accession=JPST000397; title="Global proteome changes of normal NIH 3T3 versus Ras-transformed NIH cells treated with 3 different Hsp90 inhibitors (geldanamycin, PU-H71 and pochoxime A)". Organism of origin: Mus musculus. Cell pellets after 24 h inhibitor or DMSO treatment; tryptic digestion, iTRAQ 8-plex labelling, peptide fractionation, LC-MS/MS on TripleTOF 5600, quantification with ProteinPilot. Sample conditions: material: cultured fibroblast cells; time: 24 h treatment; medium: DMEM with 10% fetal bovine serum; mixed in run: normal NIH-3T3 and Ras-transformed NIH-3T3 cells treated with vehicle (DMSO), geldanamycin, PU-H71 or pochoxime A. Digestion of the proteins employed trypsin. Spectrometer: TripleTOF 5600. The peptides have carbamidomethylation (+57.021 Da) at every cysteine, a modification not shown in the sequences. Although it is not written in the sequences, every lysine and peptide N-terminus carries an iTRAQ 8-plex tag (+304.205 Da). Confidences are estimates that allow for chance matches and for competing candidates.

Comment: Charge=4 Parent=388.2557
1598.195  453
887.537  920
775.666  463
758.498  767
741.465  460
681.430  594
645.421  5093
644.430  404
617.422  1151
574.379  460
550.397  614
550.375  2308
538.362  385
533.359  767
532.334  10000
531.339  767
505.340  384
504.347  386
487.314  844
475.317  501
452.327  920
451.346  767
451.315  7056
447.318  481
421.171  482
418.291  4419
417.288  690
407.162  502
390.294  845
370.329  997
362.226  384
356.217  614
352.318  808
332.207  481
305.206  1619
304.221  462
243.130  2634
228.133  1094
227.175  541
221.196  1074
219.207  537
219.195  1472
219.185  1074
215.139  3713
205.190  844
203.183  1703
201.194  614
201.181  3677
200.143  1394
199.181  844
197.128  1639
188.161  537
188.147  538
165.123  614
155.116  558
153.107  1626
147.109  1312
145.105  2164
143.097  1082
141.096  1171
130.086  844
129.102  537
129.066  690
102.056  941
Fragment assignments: 532.334 b2 | 451.315 y1 | 645.421 b3 | 418.291 b1 | 550.375 y2 | 617.422 a3 | 887.537 b5 | 390.294 a1 | 533.359 y2-NH3 | 758.498 b4 | 356.217 internal ILE | 741.465 b4-NH3 | 504.347 a2
Likeliest peptide: LNILEIVK
Estimated probability: 99%
Lower-ranked matches: none
Mods: only the fixed ones; Formula: C58[13C]14H128N16[15N]2O18; Theoretical neutral mass: 1549.0064 Da; Share of listed intensity explained: 41%; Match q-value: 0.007; From protein: GA-binding protein alpha chain (Gabpa, Q00422); Location: 108-115; Measured neutral mass: 1548.994 Da